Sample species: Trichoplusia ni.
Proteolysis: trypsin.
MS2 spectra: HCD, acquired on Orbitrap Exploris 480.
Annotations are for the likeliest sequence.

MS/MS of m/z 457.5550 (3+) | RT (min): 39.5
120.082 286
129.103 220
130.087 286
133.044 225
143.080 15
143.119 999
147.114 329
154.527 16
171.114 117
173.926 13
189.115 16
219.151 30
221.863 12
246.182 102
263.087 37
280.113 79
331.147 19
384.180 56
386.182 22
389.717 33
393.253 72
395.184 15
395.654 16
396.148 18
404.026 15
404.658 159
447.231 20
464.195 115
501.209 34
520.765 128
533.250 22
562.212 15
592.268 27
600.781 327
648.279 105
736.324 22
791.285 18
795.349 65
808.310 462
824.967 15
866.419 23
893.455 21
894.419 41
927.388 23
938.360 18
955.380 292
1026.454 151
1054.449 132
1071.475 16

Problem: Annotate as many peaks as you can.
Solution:
147.114,y1+
246.182,y2+
393.253,y3+
389.717,y6++
893.455,y7+
447.231,y7++
520.765,y8++
600.781,y9++
171.114,b2+
331.147,b3+
129.103,y1-H2O+
130.087,y1-NH3+
592.268,y9-NH3++
143.119,a2+
386.182,int(DRN)
501.209,int(DRND)
533.250,int(FDRN)
120.082,immonium F
133.044,immonium C(cam)

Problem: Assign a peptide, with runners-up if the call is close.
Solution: GLC(cam)FDRNDFVK [near certain]

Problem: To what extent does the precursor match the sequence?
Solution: The deviation from the calculated m/z of 457.5556 is -1.2 ppm.